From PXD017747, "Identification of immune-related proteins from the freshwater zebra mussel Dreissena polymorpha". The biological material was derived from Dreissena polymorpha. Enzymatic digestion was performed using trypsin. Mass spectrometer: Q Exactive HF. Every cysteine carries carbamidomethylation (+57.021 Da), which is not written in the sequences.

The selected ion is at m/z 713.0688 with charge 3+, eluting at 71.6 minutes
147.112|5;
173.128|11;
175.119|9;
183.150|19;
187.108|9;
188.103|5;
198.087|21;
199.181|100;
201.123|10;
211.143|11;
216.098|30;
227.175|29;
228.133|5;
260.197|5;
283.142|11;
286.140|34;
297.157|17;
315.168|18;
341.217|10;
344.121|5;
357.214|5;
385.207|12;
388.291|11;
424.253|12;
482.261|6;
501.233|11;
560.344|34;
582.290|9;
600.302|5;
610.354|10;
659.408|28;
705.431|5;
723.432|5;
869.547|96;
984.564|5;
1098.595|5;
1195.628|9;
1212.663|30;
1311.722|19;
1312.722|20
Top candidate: LINTVADVVNNDPIVGDKLK - 99%
Chemical formula: C94H161N25O31 | Precursor mass error: +2.6 ppm | Matched intensity: 90% | Bonds covered: 11 of 19 | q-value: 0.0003 | Observed mass: 2136.185 Da
Fragment ions: {"y1": 147.112, "int. TV-CO": 173.128, "int. PI-CO": 183.150, "int. NT-CO": 188.103, "int. NT-H2O": 198.087, "a2": 199.181, "int. TV": 201.123, "int. PI": 211.143, "int. NT": 216.098, "b2": 227.175, "int. IN": 228.133, "y2": 260.197, "int. VAD": 286.140, "int. NTV-H2O": 297.157, "int. NTV": 315.168, "b3": 341.217, "int. NND": 344.121, "int. DKL": 357.214, "int. VADV": 385.207, "y3": 388.291, "b4-H2O": 424.253, "int. PIVGD": 482.261, "y5": 560.344, "int. PIVGDK": 610.354, "y6": 659.408, "y8": 869.547, "y9": 984.564, "y11-NH3": 1195.628, "y11": 1212.663, "y12": 1311.722, "y12 isotope": 1312.722}